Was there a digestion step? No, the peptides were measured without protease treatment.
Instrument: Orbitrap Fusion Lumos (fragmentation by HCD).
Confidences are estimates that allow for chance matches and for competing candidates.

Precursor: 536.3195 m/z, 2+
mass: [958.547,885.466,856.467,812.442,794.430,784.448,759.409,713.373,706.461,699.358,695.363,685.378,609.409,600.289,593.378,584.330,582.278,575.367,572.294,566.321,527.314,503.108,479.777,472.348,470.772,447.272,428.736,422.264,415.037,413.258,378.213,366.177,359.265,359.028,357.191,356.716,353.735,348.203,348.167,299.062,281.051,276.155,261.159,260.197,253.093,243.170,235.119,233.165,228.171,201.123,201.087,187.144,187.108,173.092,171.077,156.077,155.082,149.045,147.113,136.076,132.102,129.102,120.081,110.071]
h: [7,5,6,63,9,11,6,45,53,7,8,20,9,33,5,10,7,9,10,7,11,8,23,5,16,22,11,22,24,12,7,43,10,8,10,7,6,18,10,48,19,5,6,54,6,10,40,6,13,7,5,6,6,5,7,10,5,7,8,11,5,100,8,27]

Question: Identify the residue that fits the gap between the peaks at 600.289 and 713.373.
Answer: The spacing comes out at 113.084. That corresponds to leucine or isoleucine (L/I), residue mass 113.084.

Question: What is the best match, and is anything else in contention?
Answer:
1. LDHPHIVKL (confidence 99%)

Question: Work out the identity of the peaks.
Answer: 110.071 [immonium H] | 132.102 [y1+] | 201.123 [a2+] | 228.171 [int VK] | 235.119 [int HP] | 243.170 [y2-NH3+] | 253.093 [int DH] | 260.197 [y2+] | 348.167 [b3-H2O+] | 348.203 [int PHI] | 353.735 [y6++] | 357.191 [b6++] | 359.265 [y3+] | 366.177 [b3+] | 422.264 [y7++] | 447.272 [int PHIV] | 470.772 [b8++] | 472.348 [y4+] | 479.777 [y8++] | 527.314 [p-H2O++] | 572.294 [a5+] | 575.367 [int PHIVK] | 582.278 [b5-H2O+] | 600.289 [b5+] | 609.409 [y5+] | 685.378 [a6+] | 695.363 [b6-H2O+] | 706.461 [y6+] | 713.373 [b6+] | 784.448 [a7+] | 794.430 [b7-H2O+] | 812.442 [b7+] | 958.547 [y8+]

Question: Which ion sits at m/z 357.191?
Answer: m/z 357.191 is assigned as b6++, that is, the first 6 residues (LDHPHI), charge 2+.

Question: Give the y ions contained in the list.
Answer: y1, y2, y3, y4, y5, y6, y7 and y8.